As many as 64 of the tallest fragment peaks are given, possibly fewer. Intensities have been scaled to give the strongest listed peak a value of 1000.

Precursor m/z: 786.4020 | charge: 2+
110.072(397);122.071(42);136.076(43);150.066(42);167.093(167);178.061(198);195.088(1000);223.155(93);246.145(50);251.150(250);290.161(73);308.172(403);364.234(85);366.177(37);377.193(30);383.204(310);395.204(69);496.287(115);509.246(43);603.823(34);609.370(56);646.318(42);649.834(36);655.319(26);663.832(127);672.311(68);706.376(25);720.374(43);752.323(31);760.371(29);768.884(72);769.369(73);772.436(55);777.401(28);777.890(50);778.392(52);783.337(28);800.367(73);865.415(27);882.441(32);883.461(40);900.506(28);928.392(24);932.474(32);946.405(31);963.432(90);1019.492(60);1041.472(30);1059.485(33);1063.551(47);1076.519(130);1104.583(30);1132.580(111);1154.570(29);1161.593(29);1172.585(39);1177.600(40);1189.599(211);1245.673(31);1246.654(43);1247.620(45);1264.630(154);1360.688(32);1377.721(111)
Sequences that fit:
1) GHLSNYQYLLHLN: 0.99
Mods: none; Monoisotopic mass: 1570.7892 Da; Explained intensity: 79%; Bond coverage: 11 of 12; Protein match: Protein FAN (NSMAF, Q92636); Residues: 308-320; Taxon: Homo sapiens; Measured neutral mass: 1570.789 Da; Order not fixed by the main ion series: G1-H2
Annotated peaks:
110.072(397) <H immonium>;122.071(42) <unknown>;136.076(43) <Y immonium>;150.066(42) <unknown>;167.093(167) <a2+>;178.061(198) <unknown>;195.088(1000) <b2+>;223.155(93) <internal HL-CO>;246.145(50) <y2+>;251.150(250) <internal HL>;290.161(73) <b3-H2O+>;308.172(403) <b3+>;364.234(85) <internal LLH>;366.177(37) <y3-NH3+>;377.193(30) <b4-H2O+>;383.204(310) <y3+>;395.204(69) <b4+>;496.287(115) <y4+>;509.246(43) <b5+>;603.823(34) <unknown>;609.370(56) <y5+>;646.318(42) <unknown>;649.834(36) <unknown>;655.319(26) <b11-NH3++>;663.832(127) <b11++>;672.311(68) <b6+>;706.376(25) <unknown>;720.374(43) <b12++>;752.323(31) <unknown>;760.371(29) <unknown>;768.884(72) <unknown>;769.369(73) <unknown>;772.436(55) <y6+>;777.401(28) <precursor-H2O++>;777.890(50) <precursor-NH3++>;778.392(52) <precursor-NH3++ iso1>;783.337(28) <b7-NH3+>;800.367(73) <b7+>;865.415(27) <unknown>;882.441(32) <unknown>;883.461(40) <y7-NH3+>;900.506(28) <unknown>;928.392(24) <unknown>;932.474(32) <unknown>;946.405(31) <b8-NH3+>;963.432(90) <b8+>;1019.492(60) <unknown>;1041.472(30) <unknown>;1059.485(33) <b9-NH3+>;1063.551(47) <y8+>;1076.519(130) <b9+>;1104.583(30) <unknown>;1132.580(111) <unknown>;1154.570(29) <unknown>;1161.593(29) <unknown>;1172.585(39) <unknown>;1177.600(40) <y9+>;1189.599(211) <b10+>;1245.673(31) <unknown>;1246.654(43) <unknown>;1247.620(45) <unknown>;1264.630(154) <y10+>;1360.688(32) <y11-NH3+>;1377.721(111) <y11+>

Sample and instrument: Organism: Homo sapiens. Peptide fragmentation: HCD.